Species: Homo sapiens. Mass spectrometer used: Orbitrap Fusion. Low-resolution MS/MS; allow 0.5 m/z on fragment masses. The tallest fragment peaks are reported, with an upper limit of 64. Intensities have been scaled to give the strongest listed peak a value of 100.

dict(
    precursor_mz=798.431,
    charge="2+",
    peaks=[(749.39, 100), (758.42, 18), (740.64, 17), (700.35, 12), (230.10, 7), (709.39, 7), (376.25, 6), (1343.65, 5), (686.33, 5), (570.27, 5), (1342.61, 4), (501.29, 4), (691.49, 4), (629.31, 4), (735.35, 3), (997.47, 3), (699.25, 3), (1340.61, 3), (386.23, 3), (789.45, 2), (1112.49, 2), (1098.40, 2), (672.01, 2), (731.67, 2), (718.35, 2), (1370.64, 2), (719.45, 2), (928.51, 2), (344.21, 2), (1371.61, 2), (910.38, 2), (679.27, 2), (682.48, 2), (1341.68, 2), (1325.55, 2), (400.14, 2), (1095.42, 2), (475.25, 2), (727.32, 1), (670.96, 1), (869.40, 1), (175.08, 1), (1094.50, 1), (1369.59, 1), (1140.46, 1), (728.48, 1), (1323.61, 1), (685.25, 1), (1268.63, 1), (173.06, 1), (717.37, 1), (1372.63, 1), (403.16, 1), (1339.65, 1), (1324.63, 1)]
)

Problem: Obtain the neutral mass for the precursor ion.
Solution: The m/z less the proton mass (1.00728), all multiplied by 2, is 1594.847 Da.

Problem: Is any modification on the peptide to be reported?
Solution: Yes. Modification list: a TMT 6/10/11-plex tag on the N-terminus, phosphorylation on S3 and a TMT 6/10/11-plex tag on K10.

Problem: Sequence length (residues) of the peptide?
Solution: Residues: 10.

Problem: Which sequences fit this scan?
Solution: [+229.1629]-RDS[+79.9663]ELGPGVK[+229.1629]
Match confidence: very strong, 99%

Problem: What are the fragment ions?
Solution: y1 +K[+229.1629] = 376.25 | y4 +PGV = 629.31 | y5 +G = 686.33 | b1 +[+229.1629]-R = 386.23 | b2 +D = 501.29 | y8-H3PO4 = 997.47 | y9-H3PO4 = 1112.49 | b3-H3PO4 = 570.27 | b4-H3PO4 = 699.25 | b6-H3PO4 = 869.40 | p-H3PO4^2 = 749.39 | p-H2O^2 = 789.45

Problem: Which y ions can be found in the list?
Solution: y1, y4 and y5.